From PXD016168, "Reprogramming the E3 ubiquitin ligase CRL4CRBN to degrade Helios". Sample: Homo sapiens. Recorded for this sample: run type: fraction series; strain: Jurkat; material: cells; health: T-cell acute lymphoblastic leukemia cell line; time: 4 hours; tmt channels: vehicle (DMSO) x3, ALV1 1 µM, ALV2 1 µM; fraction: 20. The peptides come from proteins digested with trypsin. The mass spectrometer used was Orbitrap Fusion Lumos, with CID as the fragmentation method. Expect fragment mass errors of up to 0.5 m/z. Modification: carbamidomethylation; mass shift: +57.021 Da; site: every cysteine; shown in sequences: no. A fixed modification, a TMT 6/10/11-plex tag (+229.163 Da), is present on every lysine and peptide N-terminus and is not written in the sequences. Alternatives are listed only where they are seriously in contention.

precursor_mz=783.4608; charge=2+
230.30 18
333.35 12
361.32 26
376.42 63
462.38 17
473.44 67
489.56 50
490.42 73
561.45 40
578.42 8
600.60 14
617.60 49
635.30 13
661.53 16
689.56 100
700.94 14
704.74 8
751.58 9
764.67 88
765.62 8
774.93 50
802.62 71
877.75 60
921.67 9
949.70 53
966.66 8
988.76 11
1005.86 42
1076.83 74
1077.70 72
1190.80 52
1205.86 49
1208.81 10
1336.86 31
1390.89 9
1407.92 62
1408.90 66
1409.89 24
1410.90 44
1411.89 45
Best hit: MEAQLFQLK, probability 0.99
Chemical formula: C66[13C]8H122N14[15N]2O18S | Protein: GRIP and coiled-coil domain-containing protein 2 (GCC2, Q8IWJ2) | Protein positions: 1468-1476 | Taxon: Homo sapiens | Observed mass: 1564.907 Da
Ions assigned:
- a1, 333.35
- b1, 361.32
- y1, 376.42
- a2, 462.38
- y2, 489.56
- b2, 490.42
- b3, 561.45
- y3-NH3, 600.60
- y3, 617.60
- a4, 661.53
- b4, 689.56
- y4, 764.67
- y4 13C, 765.62
- p-H2O²⁺, 774.93
- b5, 802.62
- y5, 877.75
- a6, 921.67
- b6, 949.70
- y6-NH3, 988.76
- y6, 1005.86
- y7, 1076.83
- b8, 1190.80
- y8, 1205.86